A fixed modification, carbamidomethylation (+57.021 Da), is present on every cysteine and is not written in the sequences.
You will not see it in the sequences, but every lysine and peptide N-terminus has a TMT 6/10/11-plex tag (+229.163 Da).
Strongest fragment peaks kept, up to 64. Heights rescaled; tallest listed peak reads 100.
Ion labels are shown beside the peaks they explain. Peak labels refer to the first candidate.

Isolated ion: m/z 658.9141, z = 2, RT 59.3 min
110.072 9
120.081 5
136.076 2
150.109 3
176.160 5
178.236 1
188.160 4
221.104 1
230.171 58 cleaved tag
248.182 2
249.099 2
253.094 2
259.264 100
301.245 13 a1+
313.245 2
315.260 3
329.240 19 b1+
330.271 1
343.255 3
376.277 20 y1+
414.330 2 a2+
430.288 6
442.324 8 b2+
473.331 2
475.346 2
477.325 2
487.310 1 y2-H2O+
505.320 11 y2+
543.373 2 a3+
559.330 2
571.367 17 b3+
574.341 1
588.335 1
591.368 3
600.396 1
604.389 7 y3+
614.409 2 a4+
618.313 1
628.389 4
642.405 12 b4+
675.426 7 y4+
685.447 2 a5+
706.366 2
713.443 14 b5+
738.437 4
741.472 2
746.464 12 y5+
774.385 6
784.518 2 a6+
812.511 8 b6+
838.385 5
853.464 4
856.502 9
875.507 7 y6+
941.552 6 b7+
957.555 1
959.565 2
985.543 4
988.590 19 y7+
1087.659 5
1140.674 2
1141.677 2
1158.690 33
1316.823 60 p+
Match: VLEAAVEK
Assignment confidence: 0.99
Formula: C54[13C]8H107N11[15N]2O17
Cleavages seen: 7 of 7
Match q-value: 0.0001
Organism: Bacillus subtilis
Measured neutral mass: 1315.814 Da

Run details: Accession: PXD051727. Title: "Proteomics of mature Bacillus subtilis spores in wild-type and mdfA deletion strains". Species sampled: Bacillus subtilis PY79. Experimental condition: strain: PY79; material: mature spores; extract: high pH reversed-phase peptide fraction; fraction: 3. Digested with trypsin. Spectra from Orbitrap Fusion.